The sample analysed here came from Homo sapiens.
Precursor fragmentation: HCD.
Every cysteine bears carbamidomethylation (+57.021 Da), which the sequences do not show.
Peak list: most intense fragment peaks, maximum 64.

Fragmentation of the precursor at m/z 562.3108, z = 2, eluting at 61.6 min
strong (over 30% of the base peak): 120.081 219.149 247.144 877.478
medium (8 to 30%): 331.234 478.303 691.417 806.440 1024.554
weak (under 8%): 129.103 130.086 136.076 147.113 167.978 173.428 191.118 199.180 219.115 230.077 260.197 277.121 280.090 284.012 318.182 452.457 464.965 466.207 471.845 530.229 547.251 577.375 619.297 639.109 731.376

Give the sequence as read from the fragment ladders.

The precursor m/z of 562.3108 at charge 2+ translates to a neutral mass of 1122.607 Da.

With water plus a proton (19.018) as the starting point, the y ladder from the C-terminus reads:
y1 147.113: +128.095 = K
y2 260.197: +113.084 = L/I
y3 331.234: +71.037 = A
y4 478.303: +147.069 = F
y5 577.375: +99.072 = V
y6 691.417: +114.042 = N
y7 806.440: +115.023 = D
y8 877.478: +71.038 = A
y9 1024.554: +147.076 = F
From the final y ion to the whole peptide (MH+): 99.06 = V

With a proton (1.007) as the starting point, the b ladder from the N-terminus reads:
b2 247.144: +246.137 = a gap that fits F + V (order open)
b3 318.182: +71.038 = A
b5 547.251: +229.069 = a gap that fits D + N (order open)

This spectrum was matched to VFADNVFALK, which has a computed mass of 1122.607 Da. These steps cannot tell L from I.

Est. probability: 0.99
Peak labels:
m/z 120.081: F immonium
m/z 129.103: y1-H2O
m/z 130.086: y1-NH3
m/z 147.113: y1
m/z 191.118: int. FA-CO
m/z 219.115: int. FA
m/z 219.149: a2
m/z 230.077: int. DN
m/z 247.144: b2
m/z 260.197: y2
m/z 318.182: b3
m/z 331.234: y3
m/z 478.303: y4
m/z 530.229: b5-NH3
m/z 547.251: b5
m/z 577.375: y5
m/z 691.417: y6
m/z 806.440: y7
m/z 877.478: y8
m/z 1024.554: y9